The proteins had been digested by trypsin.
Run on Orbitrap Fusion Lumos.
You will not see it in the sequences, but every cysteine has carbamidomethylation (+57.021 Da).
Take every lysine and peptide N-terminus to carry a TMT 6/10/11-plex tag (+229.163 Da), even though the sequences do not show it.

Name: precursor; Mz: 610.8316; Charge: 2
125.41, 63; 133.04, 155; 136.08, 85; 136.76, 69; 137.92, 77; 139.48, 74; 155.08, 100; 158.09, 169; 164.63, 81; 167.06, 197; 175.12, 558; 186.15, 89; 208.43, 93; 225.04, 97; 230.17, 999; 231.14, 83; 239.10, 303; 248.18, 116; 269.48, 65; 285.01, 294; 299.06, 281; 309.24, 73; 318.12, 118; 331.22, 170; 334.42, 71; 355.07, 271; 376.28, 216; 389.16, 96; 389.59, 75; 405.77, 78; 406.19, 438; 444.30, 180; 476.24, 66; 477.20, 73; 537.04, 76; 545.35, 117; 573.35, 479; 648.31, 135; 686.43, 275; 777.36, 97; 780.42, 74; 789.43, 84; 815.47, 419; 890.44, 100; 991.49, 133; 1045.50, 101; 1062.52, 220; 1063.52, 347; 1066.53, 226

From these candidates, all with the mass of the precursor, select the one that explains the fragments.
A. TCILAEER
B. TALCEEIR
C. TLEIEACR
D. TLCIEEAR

C (TLEIEACR). How many b and y ions does each candidate match? 3 for A, 3 for B, 10 for C and 5 for D.

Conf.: very strong, 99%
Labelled peaks: 175.12 -> y1, 406.19 -> y3, 648.31 -> y5, 777.36 -> y6, 890.44 -> y7, 331.22 -> b1, 444.30 -> b2, 573.35 -> b3, 686.43 -> b4, 815.47 -> b5, 158.09 -> y1-NH3, 318.12 -> y2-NH3, 389.16 -> y3-NH3, 545.35 -> a3, 133.04 -> imm C(cam), 230.17 -> whole tag